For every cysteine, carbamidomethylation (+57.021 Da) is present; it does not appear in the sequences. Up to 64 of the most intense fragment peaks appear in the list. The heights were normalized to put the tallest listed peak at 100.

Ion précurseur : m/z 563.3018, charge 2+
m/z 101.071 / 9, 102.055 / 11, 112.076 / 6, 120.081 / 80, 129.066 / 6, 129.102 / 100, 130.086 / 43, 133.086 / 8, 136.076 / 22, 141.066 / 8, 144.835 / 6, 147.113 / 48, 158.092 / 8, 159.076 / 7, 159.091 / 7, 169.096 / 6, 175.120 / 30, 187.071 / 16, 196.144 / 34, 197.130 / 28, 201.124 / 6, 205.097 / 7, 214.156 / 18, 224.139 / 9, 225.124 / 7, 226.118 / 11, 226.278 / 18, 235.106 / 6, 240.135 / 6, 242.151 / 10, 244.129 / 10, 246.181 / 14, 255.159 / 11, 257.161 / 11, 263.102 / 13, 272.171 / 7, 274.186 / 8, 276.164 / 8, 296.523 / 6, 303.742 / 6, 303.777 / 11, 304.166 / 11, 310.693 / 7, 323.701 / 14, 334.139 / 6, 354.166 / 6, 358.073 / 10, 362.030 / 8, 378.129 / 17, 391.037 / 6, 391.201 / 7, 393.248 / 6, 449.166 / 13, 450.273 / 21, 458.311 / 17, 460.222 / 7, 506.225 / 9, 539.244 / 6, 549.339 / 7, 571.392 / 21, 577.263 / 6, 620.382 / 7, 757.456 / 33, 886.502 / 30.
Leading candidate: KDFDAVGFVK
Certainty: confident
Not ruled out: nothing close
PTMs: none
Calculated monoisotopic mass: 1124.5866 Da
Mass error: +2.2 ppm
Bond coverage: 8 of 9
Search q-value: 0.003
Species: Drosophila melanogaster
Neutral mass: 1124.589 Da
Peptide ends: one end was not made by the enzyme
Assignments: 147.113 (y1), 246.181 (y2), 393.248 (y3), 450.273 (y4), 549.339 (y5), 620.382 (y6), 310.693 (y6 2+), 244.129 (b2), 391.201 (b3), 506.225 (b4), 577.263 (b5), 129.102 (y1-H2O), 130.086 (y1-NH3), 226.118 (b2-H2O), 304.166 (int(VGF)), 334.139 (int(FDA)), 378.129 (int(DFD)), 449.166 (int(DFDA)), 120.081 (F immonium)

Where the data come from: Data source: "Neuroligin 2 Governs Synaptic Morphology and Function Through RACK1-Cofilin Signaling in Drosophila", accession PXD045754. Material from Drosophila melanogaster was analysed. Sample conditions: extract: affinity pull-down. Protein digestion was performed with trypsin. Spectra were acquired by HCD fragmentation; the instrument was Q Exactive.